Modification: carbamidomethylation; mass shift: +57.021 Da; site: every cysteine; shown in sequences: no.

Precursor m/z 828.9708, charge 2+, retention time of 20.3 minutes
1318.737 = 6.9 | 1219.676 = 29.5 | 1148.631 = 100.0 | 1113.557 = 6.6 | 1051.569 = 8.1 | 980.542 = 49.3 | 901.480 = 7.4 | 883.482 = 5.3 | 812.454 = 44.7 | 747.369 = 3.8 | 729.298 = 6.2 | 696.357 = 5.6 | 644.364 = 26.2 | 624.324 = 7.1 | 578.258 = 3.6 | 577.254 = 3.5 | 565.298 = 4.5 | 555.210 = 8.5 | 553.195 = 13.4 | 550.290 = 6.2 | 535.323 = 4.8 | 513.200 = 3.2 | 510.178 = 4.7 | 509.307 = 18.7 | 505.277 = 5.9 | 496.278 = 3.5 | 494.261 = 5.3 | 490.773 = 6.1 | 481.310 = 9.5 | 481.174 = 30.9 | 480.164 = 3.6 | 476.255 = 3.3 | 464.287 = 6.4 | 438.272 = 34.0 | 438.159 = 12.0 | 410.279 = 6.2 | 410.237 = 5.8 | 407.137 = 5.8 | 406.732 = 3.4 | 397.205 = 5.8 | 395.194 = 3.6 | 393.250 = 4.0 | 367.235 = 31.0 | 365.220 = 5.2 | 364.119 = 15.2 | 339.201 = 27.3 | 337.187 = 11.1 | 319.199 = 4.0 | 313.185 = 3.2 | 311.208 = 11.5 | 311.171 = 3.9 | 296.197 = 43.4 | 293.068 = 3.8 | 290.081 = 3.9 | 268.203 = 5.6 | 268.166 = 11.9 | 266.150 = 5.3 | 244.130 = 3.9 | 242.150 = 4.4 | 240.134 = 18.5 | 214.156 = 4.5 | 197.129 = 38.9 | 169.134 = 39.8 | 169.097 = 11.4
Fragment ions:
169.097,internal-AP
169.134,internal-PV-CO
197.129,internal-PV
240.134,b3
266.150,internal-PAP
268.166,internal-APV
296.197,internal-PVV
311.208,a4
319.199,y3
337.187,internal-APAP
339.201,b4
367.235,internal-APVV
395.194,internal-PAPE
397.205,internal-APEV
410.279,a5
438.272,b5
464.287,internal-PVVAP
481.310,a6
490.773,y10^2
494.261,internal-PAPEV
505.277,internal-PAPAPA
509.307,b6
535.323,internal-PVVAPA
565.298,internal-PAPEVA
644.364,y6
812.454,y8
883.482,y9
980.542,y10
1051.569,y11
1148.631,y12
1219.676,y13
1318.737,y14
Candidate: AAPVVAPAPAPAPEVATK [0.99]
Mods: none
Precursor mass error: +1.4 ppm
Intensity explained: 76%
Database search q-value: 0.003
Cleavage: one end was not made by the enzyme

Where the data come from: Digestion: trypsin. MS2 spectra: HCD, acquired on Orbitrap Exploris 240.